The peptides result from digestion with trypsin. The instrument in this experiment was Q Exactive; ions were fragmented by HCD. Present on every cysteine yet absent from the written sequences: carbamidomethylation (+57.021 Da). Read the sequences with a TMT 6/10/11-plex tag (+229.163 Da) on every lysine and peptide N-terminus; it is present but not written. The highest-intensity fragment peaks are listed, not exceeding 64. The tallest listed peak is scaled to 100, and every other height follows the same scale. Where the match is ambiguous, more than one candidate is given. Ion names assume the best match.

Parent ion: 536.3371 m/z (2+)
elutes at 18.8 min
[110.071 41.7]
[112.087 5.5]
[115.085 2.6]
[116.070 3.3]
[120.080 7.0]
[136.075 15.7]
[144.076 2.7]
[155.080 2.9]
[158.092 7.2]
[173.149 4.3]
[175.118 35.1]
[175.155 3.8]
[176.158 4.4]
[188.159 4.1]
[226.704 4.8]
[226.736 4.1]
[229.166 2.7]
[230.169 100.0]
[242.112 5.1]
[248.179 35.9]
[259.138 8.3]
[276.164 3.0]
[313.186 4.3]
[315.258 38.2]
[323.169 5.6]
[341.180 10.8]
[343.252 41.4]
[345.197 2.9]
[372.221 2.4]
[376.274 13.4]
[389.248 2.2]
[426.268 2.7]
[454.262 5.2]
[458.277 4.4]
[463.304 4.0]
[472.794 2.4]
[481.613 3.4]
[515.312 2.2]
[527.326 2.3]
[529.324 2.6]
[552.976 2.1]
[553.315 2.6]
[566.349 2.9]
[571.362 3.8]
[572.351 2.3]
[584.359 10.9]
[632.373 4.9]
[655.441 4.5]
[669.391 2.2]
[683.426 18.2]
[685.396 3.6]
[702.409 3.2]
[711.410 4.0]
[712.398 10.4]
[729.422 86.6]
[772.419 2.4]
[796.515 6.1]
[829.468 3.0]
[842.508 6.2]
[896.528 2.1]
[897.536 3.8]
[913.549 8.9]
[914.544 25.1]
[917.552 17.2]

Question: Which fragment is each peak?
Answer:
175.118  y1 +R
276.164  y2 +T
389.248  y3 +I
632.373  y6 +GSV
729.422  y7 +P
343.252  b1 +I
584.359  b4 +PGS
683.426  b5 +V
796.515  b6 +I
158.092  y1-NH3
259.138  y2-NH3
372.221  y3-NH3
711.410  y7-H2O
712.398  y7-NH3
566.349  b4-H2O
315.258  a1
155.080  int. PG
242.112  int. PGS
341.180  int. PGSV
454.262  int. PGSVI
112.087  imm. R-NH3
230.169  whole tag

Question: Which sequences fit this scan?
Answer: IPGSVITR
Reliability: near certain

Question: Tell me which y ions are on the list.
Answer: y1, y2, y3, y6 and y7.

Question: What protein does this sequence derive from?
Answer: Protein RETICULATA-RELATED 4, chloroplastic (RER4, Q94CJ5), residues 132 to 139; the same sequence is also encoded elsewhere (other genes: 1).

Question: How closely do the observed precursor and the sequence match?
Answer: Using the theoretical m/z of 536.3398, one obtains an error of -5.1 ppm.